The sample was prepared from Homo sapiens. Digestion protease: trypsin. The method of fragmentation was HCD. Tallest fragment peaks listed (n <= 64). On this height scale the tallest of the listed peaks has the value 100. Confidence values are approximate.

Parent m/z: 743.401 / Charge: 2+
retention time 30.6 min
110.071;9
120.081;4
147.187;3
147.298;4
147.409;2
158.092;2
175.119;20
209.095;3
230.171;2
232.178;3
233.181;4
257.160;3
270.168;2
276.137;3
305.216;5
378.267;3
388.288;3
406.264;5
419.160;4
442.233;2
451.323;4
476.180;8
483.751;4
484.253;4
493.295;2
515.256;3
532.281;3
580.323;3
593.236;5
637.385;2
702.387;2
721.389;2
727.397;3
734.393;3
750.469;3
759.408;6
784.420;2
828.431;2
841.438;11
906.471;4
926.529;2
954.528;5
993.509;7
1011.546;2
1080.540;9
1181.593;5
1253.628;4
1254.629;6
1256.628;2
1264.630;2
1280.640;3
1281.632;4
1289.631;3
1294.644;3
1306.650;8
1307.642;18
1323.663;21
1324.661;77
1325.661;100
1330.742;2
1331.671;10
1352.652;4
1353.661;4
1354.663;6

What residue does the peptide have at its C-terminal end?
Arginine, written R.

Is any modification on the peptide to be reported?
Yes. On the peptide: a TMTpro tag on the N-terminus.

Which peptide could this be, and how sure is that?
1. (+304.21)-TSSFGGLGGGSVR	0.99

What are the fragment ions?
{"y1 +R": 175.119, "y6": 532.281, "y8 +GL": 702.387, "y9 +G": 759.408, "y10 +F": 906.471, "y11 +S": 993.509, "y12 +S": 1080.540, "b1 +(+304.21)-T": 406.264, "b2 +S": 493.295, "b3 +S": 580.323, "b4 +F": 727.397, "b5 +G": 784.420, "b6 +G": 841.438, "b7 +L": 954.528, "b8 +G": 1011.546, "y1-NH3": 158.092, "y2-NH3": 257.160, "y6-NH3": 515.256, "a1": 378.267, "a7": 926.529, "precursor-H2O++": 734.393, "imm F": 120.081, "intact tag": 305.216}